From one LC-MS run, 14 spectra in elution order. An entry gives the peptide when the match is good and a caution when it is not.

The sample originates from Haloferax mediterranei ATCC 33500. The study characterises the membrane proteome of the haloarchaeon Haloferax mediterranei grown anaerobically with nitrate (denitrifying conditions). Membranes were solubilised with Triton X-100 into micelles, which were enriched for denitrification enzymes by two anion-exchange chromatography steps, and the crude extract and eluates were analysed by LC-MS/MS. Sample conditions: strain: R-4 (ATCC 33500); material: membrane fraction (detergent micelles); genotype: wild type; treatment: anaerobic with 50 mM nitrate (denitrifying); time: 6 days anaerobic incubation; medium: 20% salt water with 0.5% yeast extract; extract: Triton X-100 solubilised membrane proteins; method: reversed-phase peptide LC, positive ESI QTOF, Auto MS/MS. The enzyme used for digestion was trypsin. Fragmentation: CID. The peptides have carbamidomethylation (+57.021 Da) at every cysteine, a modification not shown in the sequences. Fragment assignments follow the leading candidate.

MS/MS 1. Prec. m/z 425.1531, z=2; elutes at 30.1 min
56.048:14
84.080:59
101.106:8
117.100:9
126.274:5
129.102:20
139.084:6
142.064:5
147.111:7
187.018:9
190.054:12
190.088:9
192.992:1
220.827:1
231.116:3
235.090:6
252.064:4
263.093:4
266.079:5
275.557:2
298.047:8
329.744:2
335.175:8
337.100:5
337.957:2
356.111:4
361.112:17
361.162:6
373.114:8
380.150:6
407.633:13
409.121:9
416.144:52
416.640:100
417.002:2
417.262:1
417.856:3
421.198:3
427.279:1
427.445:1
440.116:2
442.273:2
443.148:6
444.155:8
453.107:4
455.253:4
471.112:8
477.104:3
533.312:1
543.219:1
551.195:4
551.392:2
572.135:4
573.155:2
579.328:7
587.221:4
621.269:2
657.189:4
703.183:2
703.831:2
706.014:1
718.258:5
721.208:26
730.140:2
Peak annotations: [(147.111, "y1"), (335.175, "y3"), (587.221, "y5"), (718.258, "y6"), (263.093, "b2"), (703.183, "b6"), (129.102, "y1-H2O"), (235.090, "a2"), (416.144, "parent-H2O++"), (416.640, "parent-NH3++"), (84.080, "imm(K-NH3)"), (101.106, "imm(K)")]
Proposed sequence: MMVDGMK + a calcium ion in place of two protons (+37.947 Da) (site open)
Estimated confidence: 25%

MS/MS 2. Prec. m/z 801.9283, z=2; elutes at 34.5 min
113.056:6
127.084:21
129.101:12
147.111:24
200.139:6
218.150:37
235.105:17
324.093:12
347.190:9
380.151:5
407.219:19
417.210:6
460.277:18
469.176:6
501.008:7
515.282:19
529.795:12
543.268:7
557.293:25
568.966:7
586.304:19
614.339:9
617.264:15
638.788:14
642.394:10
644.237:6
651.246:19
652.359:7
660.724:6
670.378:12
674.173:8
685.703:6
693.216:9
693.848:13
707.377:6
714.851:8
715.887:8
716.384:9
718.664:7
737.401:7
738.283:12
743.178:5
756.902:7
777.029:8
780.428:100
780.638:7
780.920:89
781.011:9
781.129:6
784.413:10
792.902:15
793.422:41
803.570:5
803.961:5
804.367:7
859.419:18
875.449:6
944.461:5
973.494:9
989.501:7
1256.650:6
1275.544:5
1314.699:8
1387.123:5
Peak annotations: [(147.111, "y1"), (218.150, "y2"), (347.190, "y3"), (460.277, "y4"), (737.401, "y13++"), (1256.650, "b11"), (129.101, "y1-H2O"), (200.139, "y2-H2O"), (614.339, "y5-NH3"), (792.902, "parent-H2O++"), (793.422, "parent-NH3++")]
Proposed sequence: EREQALSSAK[Carbamyl]LEAK
Estimated confidence: 40%

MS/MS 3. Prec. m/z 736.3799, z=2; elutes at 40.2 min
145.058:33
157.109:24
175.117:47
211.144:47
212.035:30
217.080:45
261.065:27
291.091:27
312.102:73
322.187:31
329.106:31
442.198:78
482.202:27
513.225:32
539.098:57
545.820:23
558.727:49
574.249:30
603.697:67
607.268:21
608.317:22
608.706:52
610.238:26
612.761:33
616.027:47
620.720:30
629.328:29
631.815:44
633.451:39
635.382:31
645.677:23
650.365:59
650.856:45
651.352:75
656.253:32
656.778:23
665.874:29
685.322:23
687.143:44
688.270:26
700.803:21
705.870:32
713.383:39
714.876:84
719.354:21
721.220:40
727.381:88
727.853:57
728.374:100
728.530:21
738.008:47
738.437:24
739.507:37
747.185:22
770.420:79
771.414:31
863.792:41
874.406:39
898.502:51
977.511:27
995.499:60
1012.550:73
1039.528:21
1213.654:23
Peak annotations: [(175.117, "y1"), (713.383, "y6"), (770.420, "y7"), (898.502, "y8"), (1012.550, "y9"), (650.365, "y12++"), (574.249, "b5"), (874.406, "b8"), (157.109, "y1-H2O"), (329.106, "b3-H2O"), (442.198, "b4-H2O"), (685.322, "b6-NH3"), (727.381, "parent-H2O++"), (727.853, "parent-NH3++")]
Proposed sequence: [Carbamyl]-ESSLNKGDNPIVR
Estimated confidence: 70%

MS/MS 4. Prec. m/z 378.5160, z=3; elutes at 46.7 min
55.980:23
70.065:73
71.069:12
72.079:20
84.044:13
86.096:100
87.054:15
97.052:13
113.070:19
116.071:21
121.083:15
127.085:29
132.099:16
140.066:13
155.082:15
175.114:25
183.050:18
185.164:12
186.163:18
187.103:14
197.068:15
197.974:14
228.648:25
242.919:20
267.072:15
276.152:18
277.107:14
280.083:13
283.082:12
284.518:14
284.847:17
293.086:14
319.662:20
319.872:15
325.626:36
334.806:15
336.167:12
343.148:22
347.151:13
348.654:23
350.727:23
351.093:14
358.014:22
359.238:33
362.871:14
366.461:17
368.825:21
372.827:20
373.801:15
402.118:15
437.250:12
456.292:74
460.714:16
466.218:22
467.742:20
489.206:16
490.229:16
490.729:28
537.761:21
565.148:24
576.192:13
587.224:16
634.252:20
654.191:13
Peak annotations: -
Proposed sequence: unassigned

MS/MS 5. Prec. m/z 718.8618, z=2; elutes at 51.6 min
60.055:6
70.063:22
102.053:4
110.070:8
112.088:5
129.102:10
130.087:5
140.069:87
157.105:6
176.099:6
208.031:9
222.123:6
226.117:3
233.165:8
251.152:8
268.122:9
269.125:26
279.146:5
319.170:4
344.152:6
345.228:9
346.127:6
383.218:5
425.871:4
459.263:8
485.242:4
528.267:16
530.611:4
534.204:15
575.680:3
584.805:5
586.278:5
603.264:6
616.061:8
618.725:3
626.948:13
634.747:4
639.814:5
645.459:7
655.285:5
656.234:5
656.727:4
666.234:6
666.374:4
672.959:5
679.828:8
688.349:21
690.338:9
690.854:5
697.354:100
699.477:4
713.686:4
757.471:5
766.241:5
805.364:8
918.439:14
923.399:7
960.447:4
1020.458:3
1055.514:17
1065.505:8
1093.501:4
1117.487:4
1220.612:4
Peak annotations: [(345.228, "y3"), (690.338, "y6"), (805.364, "y7"), (918.439, "y8"), (1055.514, "y9"), (528.267, "y9++"), (584.805, "y10++"), (269.125, "b2"), (639.814, "y11-H2O++"), (346.127, "int. DET"), (70.063, "imm(P)"), (110.070, "imm(H)"), (112.088, "imm(R-NH3)")]
Proposed sequence: [Carbamyl]-PQIHLDDETVAR
Estimated confidence: 85%

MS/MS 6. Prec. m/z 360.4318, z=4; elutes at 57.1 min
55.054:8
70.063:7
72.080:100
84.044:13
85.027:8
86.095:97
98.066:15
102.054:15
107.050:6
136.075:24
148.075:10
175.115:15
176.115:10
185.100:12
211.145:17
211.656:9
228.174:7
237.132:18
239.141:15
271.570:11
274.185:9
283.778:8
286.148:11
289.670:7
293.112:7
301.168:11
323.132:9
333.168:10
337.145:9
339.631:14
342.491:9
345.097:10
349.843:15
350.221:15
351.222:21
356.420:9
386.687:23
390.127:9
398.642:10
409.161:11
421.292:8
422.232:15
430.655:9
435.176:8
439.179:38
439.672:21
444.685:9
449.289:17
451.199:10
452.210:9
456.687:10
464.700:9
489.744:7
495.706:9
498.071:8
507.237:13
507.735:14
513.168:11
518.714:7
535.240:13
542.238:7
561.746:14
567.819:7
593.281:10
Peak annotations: [(274.185, "y2"), (439.179, "y7++"), (495.706, "y8++"), (237.132, "b2"), (350.221, "b3"), (449.289, "b4"), (386.687, "b7++"), (430.655, "y7-NH3++"), (593.281, "y10-NH3++"), (421.292, "a4"), (72.080, "imm(V)"), (84.044, "imm(E-H2O)"), (86.095, "imm(L/I)"), (102.054, "imm(E)"), (136.075, "imm(Y)")]
Proposed sequence: VHLVLGDEYTVR with a calcium ion in place of two protons (+37.947 Da); the site is not settled
Estimated confidence: 90%

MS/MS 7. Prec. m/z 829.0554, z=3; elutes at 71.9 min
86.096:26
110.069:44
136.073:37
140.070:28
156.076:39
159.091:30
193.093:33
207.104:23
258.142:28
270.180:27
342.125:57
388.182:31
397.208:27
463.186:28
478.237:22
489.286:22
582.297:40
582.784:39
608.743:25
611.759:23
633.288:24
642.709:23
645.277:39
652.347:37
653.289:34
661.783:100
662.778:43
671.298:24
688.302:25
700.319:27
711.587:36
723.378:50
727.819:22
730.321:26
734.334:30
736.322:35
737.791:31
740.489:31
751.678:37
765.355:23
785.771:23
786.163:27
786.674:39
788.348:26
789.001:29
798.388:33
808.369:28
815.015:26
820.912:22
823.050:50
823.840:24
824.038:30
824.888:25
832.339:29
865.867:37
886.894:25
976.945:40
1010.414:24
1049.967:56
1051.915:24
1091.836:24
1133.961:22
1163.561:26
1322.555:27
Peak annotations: [(489.286, "y4"), (652.347, "y5"), (723.378, "y6"), (1163.561, "y10"), (582.297, "y10++"), (1049.967, "y18++"), (1322.555, "b12"), (661.783, "b12++"), (832.339, "b15++"), (823.840, "b15-NH3++"), (258.142, "a3"), (823.050, "parent-H2O+++"), (342.125, "int. PED"), (86.096, "imm(L/I)"), (110.069, "imm(H)"), (136.073, "imm(Y)")]
Proposed sequence: EGVTFHNGDELTPEDVAYSINR and a sodium ion in place of a proton (+21.982 Da), position not fixed by the fragments
Estimated confidence: 40%

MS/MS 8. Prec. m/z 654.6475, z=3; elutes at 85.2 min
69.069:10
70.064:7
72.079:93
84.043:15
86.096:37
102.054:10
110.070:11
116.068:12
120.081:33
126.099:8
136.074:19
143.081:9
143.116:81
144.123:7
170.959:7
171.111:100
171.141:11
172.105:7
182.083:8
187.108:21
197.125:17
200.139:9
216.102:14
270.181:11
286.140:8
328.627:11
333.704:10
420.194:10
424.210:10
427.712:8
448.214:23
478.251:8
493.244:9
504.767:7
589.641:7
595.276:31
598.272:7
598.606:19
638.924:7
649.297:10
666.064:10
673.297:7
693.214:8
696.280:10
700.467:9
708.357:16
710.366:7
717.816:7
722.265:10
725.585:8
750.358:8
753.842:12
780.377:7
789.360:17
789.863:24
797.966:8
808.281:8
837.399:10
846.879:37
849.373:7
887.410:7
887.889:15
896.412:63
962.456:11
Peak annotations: [(448.214, "y4"), (595.276, "y5"), (708.357, "y6"), (837.399, "y7"), (753.842, "y13++"), (789.360, "y14++"), (846.879, "y15++"), (896.412, "y16++"), (171.111, "b2"), (270.181, "b3"), (962.456, "b10"), (887.410, "y16-H2O++"), (887.889, "y16-NH3++"), (143.116, "a2"), (286.140, "int. VDA"), (72.079, "imm(V)"), (84.043, "imm(E-H2O)"), (86.096, "imm(L/I)"), (102.054, "imm(E)"), (120.081, "imm(F)"), (136.074, "imm(Y)"), (789.863, "y14++ 13C")]
Proposed sequence: AVVDAGEINAYEIFSGER plus a sodium ion in place of a proton (+21.982 Da), site not determined
Estimated confidence: 90%

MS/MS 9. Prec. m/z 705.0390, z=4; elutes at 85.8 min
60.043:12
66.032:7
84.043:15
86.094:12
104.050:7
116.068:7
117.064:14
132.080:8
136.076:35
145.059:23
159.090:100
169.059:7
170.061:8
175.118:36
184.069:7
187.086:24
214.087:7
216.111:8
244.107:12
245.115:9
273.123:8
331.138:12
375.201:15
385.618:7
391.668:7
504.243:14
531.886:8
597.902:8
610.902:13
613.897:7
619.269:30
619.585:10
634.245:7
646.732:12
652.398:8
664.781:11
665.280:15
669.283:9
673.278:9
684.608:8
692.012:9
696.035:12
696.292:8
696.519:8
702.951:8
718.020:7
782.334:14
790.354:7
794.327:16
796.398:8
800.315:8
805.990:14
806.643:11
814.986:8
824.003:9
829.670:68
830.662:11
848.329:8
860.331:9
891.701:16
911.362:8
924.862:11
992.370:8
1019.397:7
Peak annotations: [(175.118, "y1"), (375.201, "y3"), (504.243, "y4"), (619.269, "y5"), (782.334, "y6"), (391.668, "y6++"), (145.059, "b2"), (331.138, "b3"), (244.107, "y4-NH3++"), (60.043, "a1"), (117.064, "a2"), (84.043, "imm(E-H2O)"), (86.094, "imm(L/I)"), (104.050, "imm(M)"), (136.076, "imm(Y)"), (159.090, "imm(W)")]
Proposed sequence: SGWANSEYMDLIEQGQSTYDEAER and a calcium ion in place of two protons (+37.947 Da), position not fixed by the fragments
Estimated confidence: 40%

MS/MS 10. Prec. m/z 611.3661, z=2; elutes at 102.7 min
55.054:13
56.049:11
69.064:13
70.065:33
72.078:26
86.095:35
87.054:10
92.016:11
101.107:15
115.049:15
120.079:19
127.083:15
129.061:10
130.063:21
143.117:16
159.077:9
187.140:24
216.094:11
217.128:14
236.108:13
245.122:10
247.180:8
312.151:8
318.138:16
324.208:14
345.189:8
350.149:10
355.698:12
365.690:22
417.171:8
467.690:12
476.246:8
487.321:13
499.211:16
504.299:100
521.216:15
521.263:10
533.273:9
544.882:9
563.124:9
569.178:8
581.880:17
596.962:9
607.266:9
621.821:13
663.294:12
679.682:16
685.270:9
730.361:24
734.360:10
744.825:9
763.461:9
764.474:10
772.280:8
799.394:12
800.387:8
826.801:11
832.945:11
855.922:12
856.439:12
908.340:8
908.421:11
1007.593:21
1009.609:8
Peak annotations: -
Proposed sequence: not identified

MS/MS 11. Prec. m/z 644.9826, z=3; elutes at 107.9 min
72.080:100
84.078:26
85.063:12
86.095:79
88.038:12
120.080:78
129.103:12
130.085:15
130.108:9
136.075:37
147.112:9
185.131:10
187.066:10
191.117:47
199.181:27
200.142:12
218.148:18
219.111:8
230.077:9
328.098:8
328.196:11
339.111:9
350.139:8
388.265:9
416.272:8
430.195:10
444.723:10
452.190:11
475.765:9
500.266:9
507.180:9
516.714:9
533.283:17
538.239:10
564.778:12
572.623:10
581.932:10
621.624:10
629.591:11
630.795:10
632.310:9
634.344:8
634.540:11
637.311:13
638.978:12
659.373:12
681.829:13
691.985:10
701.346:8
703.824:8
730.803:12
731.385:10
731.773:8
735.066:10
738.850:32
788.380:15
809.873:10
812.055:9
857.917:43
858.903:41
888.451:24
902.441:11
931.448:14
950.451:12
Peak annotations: -
Proposed sequence: no reliable match

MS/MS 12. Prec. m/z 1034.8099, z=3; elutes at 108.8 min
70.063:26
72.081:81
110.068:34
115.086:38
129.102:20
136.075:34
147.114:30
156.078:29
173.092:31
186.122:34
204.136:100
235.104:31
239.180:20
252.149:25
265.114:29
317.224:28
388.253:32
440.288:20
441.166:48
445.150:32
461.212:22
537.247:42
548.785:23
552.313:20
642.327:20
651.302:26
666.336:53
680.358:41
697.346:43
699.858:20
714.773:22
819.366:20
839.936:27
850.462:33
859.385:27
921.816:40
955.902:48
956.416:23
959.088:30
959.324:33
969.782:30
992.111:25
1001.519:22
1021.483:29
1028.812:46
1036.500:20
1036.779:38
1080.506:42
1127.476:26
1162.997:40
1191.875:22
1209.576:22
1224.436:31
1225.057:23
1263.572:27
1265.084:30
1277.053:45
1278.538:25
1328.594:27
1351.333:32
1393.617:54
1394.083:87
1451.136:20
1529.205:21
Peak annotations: [(147.114, "y1"), (204.136, "y2"), (317.224, "y3"), (388.253, "y4"), (680.358, "y6"), (850.462, "y8"), (1080.506, "y10"), (1265.084, "y23++"), (445.150, "b4"), (1328.594, "b12"), (1393.617, "b25++"), (129.102, "y1-H2O"), (186.122, "y4-NH3++"), (1028.812, "parent-H2O+++"), (72.081, "imm(V)"), (136.075, "imm(Y)")]
Proposed sequence: EEGEEARDELVAEAEDHIDDAVEYAIGK
Estimated confidence: 90%

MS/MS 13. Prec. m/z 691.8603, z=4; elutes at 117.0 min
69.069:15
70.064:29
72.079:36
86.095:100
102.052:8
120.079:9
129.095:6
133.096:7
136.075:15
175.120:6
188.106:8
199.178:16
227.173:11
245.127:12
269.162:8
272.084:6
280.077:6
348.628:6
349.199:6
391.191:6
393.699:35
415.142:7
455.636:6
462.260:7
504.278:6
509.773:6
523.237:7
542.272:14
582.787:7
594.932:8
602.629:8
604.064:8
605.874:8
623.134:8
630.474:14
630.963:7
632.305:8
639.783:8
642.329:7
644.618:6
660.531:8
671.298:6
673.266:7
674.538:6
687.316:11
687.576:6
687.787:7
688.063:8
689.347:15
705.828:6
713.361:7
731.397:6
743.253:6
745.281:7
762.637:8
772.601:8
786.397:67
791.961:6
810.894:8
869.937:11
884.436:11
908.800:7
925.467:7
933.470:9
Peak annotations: [(175.120, "y1"), (542.272, "y4"), (689.347, "y5"), (786.397, "y6"), (393.699, "y6++"), (713.361, "y18+++"), (933.470, "b17++"), (245.127, "int. PF"), (70.064, "imm(P)"), (72.079, "imm(V)"), (86.095, "imm(L/I)"), (120.079, "imm(F)"), (136.075, "imm(Y)")]
Proposed sequence: [Carbamyl]-LLNDAGLELADAKHDFVIPFGFYR
Estimated confidence: 15%
Alternatives: LLNDAGLELADAK[Carbamyl]HDFVIPFGFYR (prob. 15%)
The peaks do not settle the modification site.

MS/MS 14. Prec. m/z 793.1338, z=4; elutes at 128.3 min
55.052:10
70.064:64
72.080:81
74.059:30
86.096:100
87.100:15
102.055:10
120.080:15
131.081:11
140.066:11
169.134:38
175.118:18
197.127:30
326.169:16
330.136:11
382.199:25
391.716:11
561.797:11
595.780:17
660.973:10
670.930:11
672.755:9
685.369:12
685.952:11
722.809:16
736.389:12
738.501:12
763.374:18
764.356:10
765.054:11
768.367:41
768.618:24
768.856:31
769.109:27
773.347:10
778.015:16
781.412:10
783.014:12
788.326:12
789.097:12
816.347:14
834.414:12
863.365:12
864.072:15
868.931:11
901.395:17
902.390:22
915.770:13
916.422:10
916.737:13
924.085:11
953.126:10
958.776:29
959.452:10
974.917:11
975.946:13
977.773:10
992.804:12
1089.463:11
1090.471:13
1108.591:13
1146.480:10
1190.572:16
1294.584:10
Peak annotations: -
Proposed sequence: unidentified